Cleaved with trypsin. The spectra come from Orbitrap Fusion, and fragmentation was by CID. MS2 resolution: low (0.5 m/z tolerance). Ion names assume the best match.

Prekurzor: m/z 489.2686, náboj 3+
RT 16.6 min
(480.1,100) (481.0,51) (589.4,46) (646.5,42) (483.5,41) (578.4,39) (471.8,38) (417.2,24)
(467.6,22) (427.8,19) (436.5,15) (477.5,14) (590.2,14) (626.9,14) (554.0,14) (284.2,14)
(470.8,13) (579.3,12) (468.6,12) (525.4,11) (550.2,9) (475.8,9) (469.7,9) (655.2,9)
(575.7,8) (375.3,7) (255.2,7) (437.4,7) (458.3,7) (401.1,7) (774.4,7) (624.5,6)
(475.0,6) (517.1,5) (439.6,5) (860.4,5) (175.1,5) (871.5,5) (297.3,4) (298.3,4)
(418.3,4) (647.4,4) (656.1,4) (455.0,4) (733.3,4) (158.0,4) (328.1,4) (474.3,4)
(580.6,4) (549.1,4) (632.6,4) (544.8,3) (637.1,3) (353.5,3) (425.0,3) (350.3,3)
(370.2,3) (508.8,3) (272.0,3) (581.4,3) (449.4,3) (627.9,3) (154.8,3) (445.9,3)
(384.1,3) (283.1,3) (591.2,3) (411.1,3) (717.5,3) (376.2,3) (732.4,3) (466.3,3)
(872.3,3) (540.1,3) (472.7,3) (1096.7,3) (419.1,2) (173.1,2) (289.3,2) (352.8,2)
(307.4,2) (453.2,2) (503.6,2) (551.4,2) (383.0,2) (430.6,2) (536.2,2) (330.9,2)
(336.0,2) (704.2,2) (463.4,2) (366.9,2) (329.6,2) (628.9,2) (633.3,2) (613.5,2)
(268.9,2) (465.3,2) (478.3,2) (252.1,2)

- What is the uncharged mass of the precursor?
  1464.784 Da, which is the difference m/z − 1.00728 multiplied by 3.

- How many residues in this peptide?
  15 residues in total.

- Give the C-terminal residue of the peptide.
  Arginine (R)

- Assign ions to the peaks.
  175.1 y1 +R; 417.2 y4 +GAN; 589.4 y6 +TA; 717.5 y7 +Q; 774.4 y8 +G; 871.5 y9 +P; 436.5 y9 2+; 471.8 y10 2+ +A; 1096.7 y12 +PG; 626.9 y13 2+ +R; 370.2 b3 +GRR; 525.4 b11 2+; 554.0 b12 2+ +G; 646.5 b14 2+ +AN; 578.4 b6-NH3; 483.5 p-H2O 3+; 418.3 y4 isotope; 579.3 b6-NH3 isotope; 590.2 y6 isotope; 872.3 y9 isotope

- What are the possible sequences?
  GRRPGAPGQTAGANR
P(correct): 99%
Also possible: none

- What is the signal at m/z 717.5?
  The peak at m/z 717.5 comes from y7, that is, the last 7 residues (QTAGANR), charge 1+.